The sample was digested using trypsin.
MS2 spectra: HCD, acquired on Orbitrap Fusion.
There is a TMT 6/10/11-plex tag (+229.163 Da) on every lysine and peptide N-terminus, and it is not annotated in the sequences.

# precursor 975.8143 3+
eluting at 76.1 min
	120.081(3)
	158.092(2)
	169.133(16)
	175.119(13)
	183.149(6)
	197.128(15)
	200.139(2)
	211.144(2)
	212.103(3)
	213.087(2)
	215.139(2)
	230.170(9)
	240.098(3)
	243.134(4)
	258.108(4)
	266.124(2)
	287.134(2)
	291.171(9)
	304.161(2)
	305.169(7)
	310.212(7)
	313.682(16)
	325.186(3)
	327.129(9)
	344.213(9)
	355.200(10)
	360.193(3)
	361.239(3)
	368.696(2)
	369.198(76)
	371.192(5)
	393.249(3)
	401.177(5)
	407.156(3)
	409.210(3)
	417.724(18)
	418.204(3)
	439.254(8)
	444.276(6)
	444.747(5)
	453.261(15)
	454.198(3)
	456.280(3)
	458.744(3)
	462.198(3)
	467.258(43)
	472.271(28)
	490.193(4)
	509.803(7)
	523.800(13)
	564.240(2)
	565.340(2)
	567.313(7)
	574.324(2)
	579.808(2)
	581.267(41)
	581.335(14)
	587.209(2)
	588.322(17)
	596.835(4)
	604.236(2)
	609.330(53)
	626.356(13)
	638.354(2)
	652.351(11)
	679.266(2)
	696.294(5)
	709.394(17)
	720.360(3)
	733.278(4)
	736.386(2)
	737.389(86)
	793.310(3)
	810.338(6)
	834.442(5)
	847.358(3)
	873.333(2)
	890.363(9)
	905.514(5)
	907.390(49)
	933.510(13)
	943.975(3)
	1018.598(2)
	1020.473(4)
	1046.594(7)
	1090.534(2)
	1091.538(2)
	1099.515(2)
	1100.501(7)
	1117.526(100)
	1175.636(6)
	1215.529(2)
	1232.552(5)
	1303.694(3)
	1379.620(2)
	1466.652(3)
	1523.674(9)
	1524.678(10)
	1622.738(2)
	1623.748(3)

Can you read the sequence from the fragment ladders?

At charge 3+, a precursor m/z of 975.8143 gives a neutral mass of 2924.421 Da.

y series, reading in from the C-terminus, initial value water plus a proton (19.018):
y1 175.119: +156.101 = R
y2 304.161: +129.042 = E
y3 418.204: +114.043 = N
y4 581.267: +163.063 = Y
y5 696.294: +115.027 = D
y6 810.338: +114.044 = N
y7 907.390: +97.052 = P
y8 1020.473: +113.083 = L/I
y9 1117.526: +97.053 = P
y10 1232.552: +115.026 = D
y11 1379.620: +147.068 = F
y12 1466.652: +87.032 = S
y13 1523.674: +57.022 = G
y14 1622.738: +99.064 = V
MH+ exceeds the last y ion by 1302.69, corresponding to a gap (residues unknown)

b-ion series, N-terminus onward, starting at 1.007 (a proton):
b1 344.213: +343.206 = N with the terminal +229.16
b2 472.271: +128.058 = Q
b3 609.330: +137.059 = H
b4 737.389: +128.059 = Q
b5 834.442: +97.053 = P
b6 933.510: +99.068 = V
b7 1046.594: +113.084 = L/I
b8 1175.636: +129.042 = E
b9 1303.694: +128.058 = Q

NQHQPVIEQVGSFDPLPNDYNER is the matched peptide, and its calculated mass is 2924.426 Da. These steps cannot tell L from I.

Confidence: 0.99
Interpreted peaks:
- 120.081: immonium F
- 158.092: y1-NH3
- 169.133: internal PV-CO
- 175.119: y1
- 183.149: internal PL-CO
- 197.128: internal PV
- 211.144: internal PL
- 212.103: internal PN
- 213.087: internal DP
- 215.139: internal IE-CO
- 230.170: tag ion
- 240.098: internal EQ-H2O
- 243.134: internal IE
- 258.108: internal EQ
- 266.124: internal QH
- 287.134: y2-NH3
- 304.161: y2
- 305.169: b3²⁺
- 310.212: internal PVI
- 325.186: internal QPV
- 327.129: internal PND
- 344.213: b1
- 360.193: b4-H2O²⁺
- 369.198: b4²⁺
- 371.192: internal IEQ
- 401.177: y3-NH3
- 407.156: internal YNE
- 409.210: b5-NH3²⁺
- 417.724: b5²⁺
- 418.204: y3
- 439.254: internal PVIE
- 444.276: a2
- 454.198: y7²⁺
- 458.744: b6-NH3²⁺
- 467.258: b6²⁺
- 472.271: b2
- 490.193: internal PNDY
- 523.800: b7²⁺
- 564.240: y4-NH3
- 567.313: internal PVIEQ
- 579.808: b8-NH3²⁺
- 581.267: y4
- 581.335: a3
- 588.322: b8²⁺
- 604.236: internal PNDYN
- 609.330: b3
- 652.351: b9²⁺
- 679.266: y5-NH3
- 696.294: y5
- 709.394: a4
- 720.360: b4-NH3
- 733.278: internal PNDYNE
- 737.389: b4
- 793.310: y6-NH3
- 810.338: y6
- 834.442: b5
- 890.363: y7-NH3
- 905.514: a6
- 907.390: y7
- 933.510: b6
- 1018.598: a7
- 1020.473: y8
- 1046.594: b7
- 1099.515: y9-H2O
- 1100.501: y9-NH3
- 1117.526: y9
- 1175.636: b8
- 1215.529: y10-NH3
- 1232.552: y10
- 1303.694: b9
- 1379.620: y11
- 1466.652: y12
- 1523.674: y13
- 1524.678: y13+i
- 1622.738: y14
- 1623.748: y14+i